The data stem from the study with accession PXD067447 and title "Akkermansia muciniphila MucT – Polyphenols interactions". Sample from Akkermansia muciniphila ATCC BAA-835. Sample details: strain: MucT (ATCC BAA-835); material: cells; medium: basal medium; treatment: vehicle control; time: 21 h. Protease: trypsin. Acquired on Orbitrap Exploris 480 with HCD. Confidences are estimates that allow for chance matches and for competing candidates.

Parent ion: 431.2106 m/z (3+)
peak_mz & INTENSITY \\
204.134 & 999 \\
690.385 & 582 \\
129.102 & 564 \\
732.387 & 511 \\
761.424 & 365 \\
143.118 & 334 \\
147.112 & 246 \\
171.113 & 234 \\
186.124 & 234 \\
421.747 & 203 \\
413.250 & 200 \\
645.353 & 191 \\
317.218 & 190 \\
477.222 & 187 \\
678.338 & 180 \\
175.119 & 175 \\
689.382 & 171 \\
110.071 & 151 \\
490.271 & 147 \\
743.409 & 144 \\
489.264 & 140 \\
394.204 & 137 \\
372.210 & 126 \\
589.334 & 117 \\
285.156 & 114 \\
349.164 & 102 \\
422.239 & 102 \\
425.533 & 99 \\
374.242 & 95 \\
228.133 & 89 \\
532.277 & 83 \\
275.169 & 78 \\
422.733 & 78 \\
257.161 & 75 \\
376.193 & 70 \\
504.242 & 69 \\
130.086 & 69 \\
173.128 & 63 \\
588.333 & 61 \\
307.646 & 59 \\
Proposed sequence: AYRVMGHQCAR [90%]
Elemental formula: C53H86N20O14S2
Precursor error: +2.0 ppm
Explained intensity: 14%
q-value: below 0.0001
Protein: oxoglutarate dehydrogenase (succinyl-transferring) (Amuc_1693, B2UM67)
Protein positions: 81-91
Measured neutral mass: 1290.610 Da
Order not shown by the fragments: A1-V4, M5-G6, C9-A10
Assigned peaks:
175.119  y1
349.164  y3
477.222  y4
307.646  y5^2
490.271  b4
678.338  b6
425.533  p-NH3^3
110.071  immonium H
Probable second peptide in the scan: VATVDVQK, charge 2, m/z 430.25; its peaks: y1 147.112, b2 171.113, y2 275.169, y3 374.242, y4 489.264, y5 588.333, y6 689.382